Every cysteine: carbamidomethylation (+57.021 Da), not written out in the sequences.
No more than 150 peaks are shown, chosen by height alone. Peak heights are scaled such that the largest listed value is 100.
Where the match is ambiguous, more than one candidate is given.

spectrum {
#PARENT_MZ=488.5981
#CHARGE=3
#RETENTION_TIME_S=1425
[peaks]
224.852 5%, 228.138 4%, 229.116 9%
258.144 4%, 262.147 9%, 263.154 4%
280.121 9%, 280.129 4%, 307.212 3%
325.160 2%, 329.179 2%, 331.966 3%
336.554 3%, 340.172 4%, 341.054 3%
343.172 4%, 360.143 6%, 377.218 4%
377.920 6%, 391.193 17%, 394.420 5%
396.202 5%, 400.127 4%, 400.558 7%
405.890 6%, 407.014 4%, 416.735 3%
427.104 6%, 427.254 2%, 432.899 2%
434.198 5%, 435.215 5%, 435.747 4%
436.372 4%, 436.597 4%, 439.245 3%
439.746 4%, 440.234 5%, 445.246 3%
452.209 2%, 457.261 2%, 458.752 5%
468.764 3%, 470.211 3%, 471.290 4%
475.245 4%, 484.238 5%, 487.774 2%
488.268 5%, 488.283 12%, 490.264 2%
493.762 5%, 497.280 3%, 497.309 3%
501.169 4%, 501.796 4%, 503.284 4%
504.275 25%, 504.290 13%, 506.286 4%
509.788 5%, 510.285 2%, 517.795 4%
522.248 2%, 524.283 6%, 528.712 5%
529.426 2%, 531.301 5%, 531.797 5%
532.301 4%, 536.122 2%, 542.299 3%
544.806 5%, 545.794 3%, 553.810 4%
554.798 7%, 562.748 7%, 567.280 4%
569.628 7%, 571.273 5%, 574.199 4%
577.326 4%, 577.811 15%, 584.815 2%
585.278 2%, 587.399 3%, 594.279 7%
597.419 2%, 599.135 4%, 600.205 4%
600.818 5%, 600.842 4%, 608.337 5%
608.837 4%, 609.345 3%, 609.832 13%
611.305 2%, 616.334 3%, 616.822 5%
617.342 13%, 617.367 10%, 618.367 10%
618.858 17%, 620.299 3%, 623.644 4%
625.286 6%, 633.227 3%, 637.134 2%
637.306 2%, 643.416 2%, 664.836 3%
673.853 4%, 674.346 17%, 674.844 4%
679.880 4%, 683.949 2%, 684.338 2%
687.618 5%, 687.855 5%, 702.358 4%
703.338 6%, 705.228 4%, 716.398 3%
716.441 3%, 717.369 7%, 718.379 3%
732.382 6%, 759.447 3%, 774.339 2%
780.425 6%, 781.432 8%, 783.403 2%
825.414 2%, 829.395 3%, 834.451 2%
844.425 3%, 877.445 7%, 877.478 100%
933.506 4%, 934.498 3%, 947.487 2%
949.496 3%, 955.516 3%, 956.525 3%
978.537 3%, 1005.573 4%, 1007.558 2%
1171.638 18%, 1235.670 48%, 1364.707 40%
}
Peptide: VETEKPYLIESR
Confidence: high, 99%
Calculated monoisotopic mass: 1462.7668 Da; Backbone bonds with an ion: 9 of 11; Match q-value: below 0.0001; From protein: protein-glutamate O-methyltransferase (CCNA_03586, A0A0H3CBZ1); Protein's organism: Caulobacter vibrioides; Measured neutral mass: 1462.772 Da
Ions assigned:
* 262.147 = y2
* 391.193 = y3
* 504.275 = y4
* 617.367 = y5
* 780.425 = y6
* 877.478 = y7
* 439.245 = y7²⁺
* 1005.573 = y8
* 503.284 = y8²⁺
* 1235.670 = y10
* 1364.707 = y11
* 229.116 = b2
* 609.832 = y10-NH3²⁺
* 673.853 = y11-H2O²⁺
* 674.346 = y11-NH3²⁺
* 829.395 = b7-H2O
* 258.144 = int(EK)
* 360.143 = int(ETE)
* 616.334 = int(PYLIE)
* 439.746 = y7²⁺ M+1
* 674.844 = y11-NH3²⁺ M+1

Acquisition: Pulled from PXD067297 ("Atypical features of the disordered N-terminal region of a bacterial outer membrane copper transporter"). The sample comes from Caulobacter vibrioides NA1000. Recorded for this sample: strain: NA1000; medium: PYE. The digest was prepared with trypsin. Mass spectrometer: timsTOF Pro.